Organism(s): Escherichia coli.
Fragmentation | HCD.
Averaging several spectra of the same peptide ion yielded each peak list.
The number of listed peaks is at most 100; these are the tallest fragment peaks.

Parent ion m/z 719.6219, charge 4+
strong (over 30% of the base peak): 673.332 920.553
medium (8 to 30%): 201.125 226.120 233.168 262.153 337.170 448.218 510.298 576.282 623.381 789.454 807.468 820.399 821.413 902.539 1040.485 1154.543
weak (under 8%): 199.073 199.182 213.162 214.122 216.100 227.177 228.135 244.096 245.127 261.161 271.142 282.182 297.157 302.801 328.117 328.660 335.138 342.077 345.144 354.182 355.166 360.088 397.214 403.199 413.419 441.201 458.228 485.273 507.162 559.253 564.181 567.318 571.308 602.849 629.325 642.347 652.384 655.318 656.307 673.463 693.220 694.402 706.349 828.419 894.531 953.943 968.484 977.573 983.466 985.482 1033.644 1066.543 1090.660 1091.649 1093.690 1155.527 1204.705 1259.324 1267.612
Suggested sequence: IIM[+15.9949]AEIPSPLGNVT[+57.0215]VINGYFPQGESR (prob. 85%)
Theoretical neutral mass: 2874.4586 Da
Matched intensity: 60%
Bonds covered: 10 of 25
Assigned peaks: 262.153 is y2; 448.218 is y4; 576.282 is y5; 673.332 is y6; 337.170 is y6^2; 820.399 is y7; 983.466 is y8; 1040.485 is y9; 1154.543 is y10; 1267.612 is y11; 227.177 is b2; 245.127 is y2-17; 216.100 is y4-17^2; 559.253 is y5-17; 655.318 is y6-18; 656.307 is y6-17; 328.660 is y6-17^2; 510.298 is b5-64; 623.381 is b6-64; 807.468 is b8-64; 199.182 is a2; 213.162 is VI internal; 214.122 is NV internal; 226.120 is PQ internal; 228.135 is IN internal; 271.142 is GNV internal; 335.138 is NGY internal; 485.273 is T[+57.0215]VIN internal; 821.413 is y7 iso1; 1155.527 is y10 iso1